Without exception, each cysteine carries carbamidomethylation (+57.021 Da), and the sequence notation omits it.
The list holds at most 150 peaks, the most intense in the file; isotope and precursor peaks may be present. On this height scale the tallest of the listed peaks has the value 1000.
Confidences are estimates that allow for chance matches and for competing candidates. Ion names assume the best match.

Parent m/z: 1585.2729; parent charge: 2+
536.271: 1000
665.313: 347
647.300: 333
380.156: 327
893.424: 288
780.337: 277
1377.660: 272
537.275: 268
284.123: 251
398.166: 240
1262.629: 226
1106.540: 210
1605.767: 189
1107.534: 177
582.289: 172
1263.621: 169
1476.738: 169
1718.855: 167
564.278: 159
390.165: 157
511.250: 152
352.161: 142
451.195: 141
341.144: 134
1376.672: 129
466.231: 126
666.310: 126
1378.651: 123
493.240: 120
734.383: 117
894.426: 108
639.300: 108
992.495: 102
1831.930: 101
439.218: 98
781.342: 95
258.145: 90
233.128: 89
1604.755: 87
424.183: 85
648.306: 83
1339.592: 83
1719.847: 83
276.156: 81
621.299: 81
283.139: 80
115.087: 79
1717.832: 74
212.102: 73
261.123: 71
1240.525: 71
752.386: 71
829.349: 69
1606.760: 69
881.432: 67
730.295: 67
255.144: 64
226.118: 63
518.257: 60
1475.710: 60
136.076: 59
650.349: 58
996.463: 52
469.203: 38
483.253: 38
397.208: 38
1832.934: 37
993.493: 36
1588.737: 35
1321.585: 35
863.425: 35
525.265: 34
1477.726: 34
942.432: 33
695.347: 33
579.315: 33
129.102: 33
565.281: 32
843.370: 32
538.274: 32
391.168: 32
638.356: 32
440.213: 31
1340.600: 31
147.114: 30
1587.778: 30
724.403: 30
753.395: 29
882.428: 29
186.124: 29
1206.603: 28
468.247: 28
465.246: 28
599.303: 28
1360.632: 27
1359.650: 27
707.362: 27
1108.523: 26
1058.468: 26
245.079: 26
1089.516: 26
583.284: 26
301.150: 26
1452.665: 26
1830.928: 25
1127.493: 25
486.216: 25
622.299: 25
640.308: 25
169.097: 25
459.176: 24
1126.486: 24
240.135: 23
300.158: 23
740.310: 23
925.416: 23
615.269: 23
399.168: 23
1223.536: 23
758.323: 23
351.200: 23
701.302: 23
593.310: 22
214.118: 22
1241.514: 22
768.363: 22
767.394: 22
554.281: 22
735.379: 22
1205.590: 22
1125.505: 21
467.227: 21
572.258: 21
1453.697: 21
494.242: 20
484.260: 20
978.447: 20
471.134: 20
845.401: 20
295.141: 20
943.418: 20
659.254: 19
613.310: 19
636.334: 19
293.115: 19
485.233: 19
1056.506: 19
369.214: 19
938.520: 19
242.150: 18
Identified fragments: 129.102 y1-H2O, 136.076 immonium Y, 147.114 y1, 169.097 internal PA, 186.124 internal VN-CO, 212.102 b3, 214.118 internal VN, 226.118 internal GPA, 233.128 internal PY-CO, 242.150 internal LAG, 255.144 a4, 258.145 y2-H2O, 261.123 internal PY, 276.156 y2, 283.139 b4, 284.123 internal PAD, 293.115 internal YE, 341.144 internal GPAD, 380.156 b5-H2O, 390.165 internal EPY, 391.168 internal EPY M+1, 397.208 internal PADL, 398.166 b5, 399.168 b5 M+1, 439.218 y3, 468.247 internal PADLA, 483.253 a6, 484.260 a6 M+1, 493.240 b6-H2O, 494.242 b6-H2O M+1, 511.250 b6, 518.257 y4-H2O, 525.265 internal PADLAG, 536.271 y4, 537.275 y4 M+1, 538.274 y4 M+2, 564.278 b7-H2O, 565.281 b7-H2O M+1, 582.289 b7, 621.299 b8-H2O, 622.299 b8-H2O M+1, 639.300 b8, 640.308 b8 M+1, 647.300 y5-H2O, 648.306 y5-H2O M+1, 665.313 y5, 734.383 b9-H2O, 752.386 b9, 753.395 b9 M+1, 780.337 y6, 781.342 y6 M+1, 863.425 b10-H2O, 881.432 b10, 882.428 b10 M+1, 893.424 y7, 894.426 y7 M+1, 978.447 b11-H2O, 992.495 y8, 993.493 y8 M+1, 996.463 b11, 1089.516 y9-NH3, 1106.540 y9, 1107.534 y9 M+1, 1125.505 b12, 1205.590 y10, 1206.603 y10 M+1, 1240.525 b13, 1262.629 y11, 1263.621 y11 M+1, 1321.585 b14-H2O, 1339.592 b14, 1340.600 b14 M+1, 1359.650 y12-NH3, 1376.672 y12, 1377.660 y25-H2O²⁺, 1452.665 b15, 1475.710 y13, 1587.778 y14-NH3, 1604.755 y14, 1717.832 y15, 1830.928 y16
First choice: GGPADLAGLEDEDVIIEVNGVNVLDEPYEK
Assignment confidence: secure, 99%
Formula: C138H217N33O52
Calculated monoisotopic mass: 3168.5350 Da
Explained intensity: 73%
Bonds covered: 27 of 29
Neutral mass: 3168.531 Da
Order not shown by the fragments: G1-P3

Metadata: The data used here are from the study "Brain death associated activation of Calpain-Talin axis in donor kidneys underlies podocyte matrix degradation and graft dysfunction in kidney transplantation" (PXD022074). The sample was prepared from Homo sapiens. Experimental condition: run type: fraction series; material: kidney cortex biopsy, pooled; fraction: gel slice 11. Digestion of the proteins employed trypsin. Acquisition instrument: Q Exactive HF.